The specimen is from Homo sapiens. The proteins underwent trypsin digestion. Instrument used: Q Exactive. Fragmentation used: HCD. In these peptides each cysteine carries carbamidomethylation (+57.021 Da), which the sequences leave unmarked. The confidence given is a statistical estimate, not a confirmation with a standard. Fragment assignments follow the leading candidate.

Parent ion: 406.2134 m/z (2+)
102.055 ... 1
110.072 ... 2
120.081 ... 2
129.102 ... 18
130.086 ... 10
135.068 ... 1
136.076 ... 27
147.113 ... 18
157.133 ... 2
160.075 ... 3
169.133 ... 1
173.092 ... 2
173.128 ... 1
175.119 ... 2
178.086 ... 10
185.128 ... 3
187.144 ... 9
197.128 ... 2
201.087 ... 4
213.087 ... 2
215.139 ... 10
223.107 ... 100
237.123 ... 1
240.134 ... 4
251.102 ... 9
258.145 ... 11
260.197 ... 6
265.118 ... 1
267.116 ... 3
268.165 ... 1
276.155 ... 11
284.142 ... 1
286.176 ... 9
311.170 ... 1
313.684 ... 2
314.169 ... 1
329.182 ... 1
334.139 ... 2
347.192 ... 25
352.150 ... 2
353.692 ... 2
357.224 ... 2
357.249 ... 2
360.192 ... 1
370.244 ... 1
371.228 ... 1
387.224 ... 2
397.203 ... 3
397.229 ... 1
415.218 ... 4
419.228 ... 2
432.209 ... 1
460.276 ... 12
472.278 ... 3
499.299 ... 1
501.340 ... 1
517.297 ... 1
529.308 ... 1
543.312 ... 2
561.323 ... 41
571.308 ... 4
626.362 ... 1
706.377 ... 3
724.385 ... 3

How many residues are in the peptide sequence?
7 residues.

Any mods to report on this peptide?
No modification to report.

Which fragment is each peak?
223.107 = a2 | 561.323 = y5 | 136.076 = imm(Y) | 347.192 = y3 | 129.102 = y1-H2O | 147.113 = y1 | 460.276 = y4 | 276.155 = y2 | 258.145 = y2-H2O | 215.139 = int(TL) | 130.086 = y1-NH3 | 187.144 = int(TL-CO) | 251.102 = b2 | 286.176 = int(TLA) | 201.087 = int(AE) | 415.218 = int(TLAE) | 724.385 = y6 | 706.377 = y6-H2O | 185.128 = int(LA) | 397.203 = prec-H2O(2+) | 334.139 = b3-H2O | 197.128 = int(TL-H2O) | 543.312 = y5-H2O | 157.133 = int(LA-CO) | 173.092 = int(AE-CO) | 352.150 = b3 | 353.692 = y6-H2O(2+) | 268.165 = int(TLA-H2O) | 102.055 = imm(E) | 237.123 = int(YT-CO) | 265.118 = int(YT) | 314.169 = int(LAE) | 329.182 = y3-H2O

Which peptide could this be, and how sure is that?
#1 SYTLAEK [0.99]